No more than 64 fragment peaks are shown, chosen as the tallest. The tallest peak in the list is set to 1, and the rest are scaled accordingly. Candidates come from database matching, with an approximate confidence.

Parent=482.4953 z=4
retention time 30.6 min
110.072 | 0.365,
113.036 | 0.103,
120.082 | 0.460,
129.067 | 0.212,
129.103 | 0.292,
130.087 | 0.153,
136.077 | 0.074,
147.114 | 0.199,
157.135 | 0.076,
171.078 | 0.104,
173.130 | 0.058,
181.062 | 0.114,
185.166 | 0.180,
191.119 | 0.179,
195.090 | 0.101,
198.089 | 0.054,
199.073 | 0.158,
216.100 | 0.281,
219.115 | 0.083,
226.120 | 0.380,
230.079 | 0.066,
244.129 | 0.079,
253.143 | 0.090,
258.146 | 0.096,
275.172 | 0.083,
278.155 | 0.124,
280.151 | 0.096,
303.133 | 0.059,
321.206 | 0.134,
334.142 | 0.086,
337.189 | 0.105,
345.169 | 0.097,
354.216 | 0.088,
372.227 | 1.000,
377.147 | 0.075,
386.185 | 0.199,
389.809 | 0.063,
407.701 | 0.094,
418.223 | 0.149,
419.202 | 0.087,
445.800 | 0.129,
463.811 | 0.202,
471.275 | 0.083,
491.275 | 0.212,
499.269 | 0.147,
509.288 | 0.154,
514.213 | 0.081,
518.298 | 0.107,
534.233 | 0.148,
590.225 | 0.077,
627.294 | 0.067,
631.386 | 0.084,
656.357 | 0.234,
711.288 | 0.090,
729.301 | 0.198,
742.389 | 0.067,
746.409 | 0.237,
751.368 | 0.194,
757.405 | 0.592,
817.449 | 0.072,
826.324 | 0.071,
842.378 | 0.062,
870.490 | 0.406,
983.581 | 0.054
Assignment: TNSQGHTM(ox)AIITFHPQK (prob. 99%)
Modified residues: oxidation on M8
Mass error: +5.3 ppm
Bond coverage: 10 of 16
Protein: tRNA (uracil-5-)-methyltransferase homolog B (TRMT2B, Q96GJ1)
Neutral mass: 1925.952 Da
Residues whose order the peaks leave open: T1-N2, Q4-A9
Assignments: 110.07 -> imm(H), 120.08 -> imm(F), 129.10 -> y1-H2O, 130.09 -> y1-NH3, 147.11 -> y1, 195.09 -> int GH, 198.09 -> b2-H2O, 199.07 -> b2-NH3, 216.10 -> b2, 226.12 -> int PQ, 253.14 -> y6 3+, 258.15 -> y2-NH3, 275.17 -> y2, 303.13 -> b3, 354.22 -> y3-H2O, 372.23 -> y3, 386.19 -> int TFH, 491.28 -> y4-H2O, 499.27 -> int ITFH, 509.29 -> y4, 656.36 -> y5, 757.41 -> y6, 870.49 -> y7, 983.58 -> y8

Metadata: In terms of species, the sample is from Homo sapiens. The sample was digested using trypsin. Fragmented using HCD.